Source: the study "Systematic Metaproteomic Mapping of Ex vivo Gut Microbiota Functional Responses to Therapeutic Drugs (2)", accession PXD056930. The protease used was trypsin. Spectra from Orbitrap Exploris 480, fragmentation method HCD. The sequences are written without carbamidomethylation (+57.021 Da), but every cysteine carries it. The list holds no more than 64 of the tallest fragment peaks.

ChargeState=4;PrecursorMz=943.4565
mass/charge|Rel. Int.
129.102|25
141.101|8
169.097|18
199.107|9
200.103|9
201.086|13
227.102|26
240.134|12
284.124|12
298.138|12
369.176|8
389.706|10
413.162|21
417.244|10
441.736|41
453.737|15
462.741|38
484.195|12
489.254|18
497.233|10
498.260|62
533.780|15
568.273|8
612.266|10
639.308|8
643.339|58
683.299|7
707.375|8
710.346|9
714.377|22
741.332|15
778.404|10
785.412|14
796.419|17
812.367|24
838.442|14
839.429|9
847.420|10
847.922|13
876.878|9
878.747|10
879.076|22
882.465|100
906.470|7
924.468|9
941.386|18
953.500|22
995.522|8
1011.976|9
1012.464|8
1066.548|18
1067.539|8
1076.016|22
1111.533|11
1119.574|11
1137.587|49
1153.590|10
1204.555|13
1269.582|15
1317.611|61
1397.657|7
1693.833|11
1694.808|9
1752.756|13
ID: EAVKPEAAQAAAPEGEAGAAEEPKAEDAEAPAAPEAAGAK (90%)
Calculated monoisotopic mass: 3769.7919 Da
Matched intensity: 84%
Cleavages seen: 19 of 39
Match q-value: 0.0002
Assignments: 417.244 (y5+) | 643.339 (y7+) | 714.377 (y8+) | 785.412 (y9+) | 882.465 (y10+) | 441.736 (y10++) | 953.500 (y11+) | 1153.590 (y13+) | 1397.657 (y15+) | 1693.833 (y18+) | 847.420 (y18++) | 1011.976 (y21++) | 1076.016 (y23++) | 1111.533 (y24++) | 1204.555 (y26++) | 1317.611 (y28++) | 878.747 (y28+++) | 201.086 (b2+) | 796.419 (b8+) | 924.468 (b9+) | 462.741 (b9++) | 995.522 (b10+) | 498.260 (b10++) | 1066.548 (b11+) | 533.780 (b11++) | 1137.587 (b12+) | 129.102 (y1-H2O+) | 707.375 (b7-H2O+) | 778.404 (b8-H2O+) | 389.706 (b8-H2O++) | 906.470 (b9-H2O+) | 453.737 (b9-H2O++) | 489.254 (b10-H2O++) | 1119.574 (b12-H2O+) | 141.101 (int. AP-CO) | 169.097 (int. AP) | 199.107 (int. PE-CO) | 200.103 (int. AQ) | 227.102 (int. PE) | 240.134 (int. AAP) | 284.124 (int. PEG) | 298.138 (int. PEA) | 369.176 (int. PEAA) | 413.162 (int. PEGE) | 497.233 (int. PEAAQ) | 568.273 (int. PEAAQA) | 847.922 (y18++ M+1) | 879.076 (y28+++ M+1)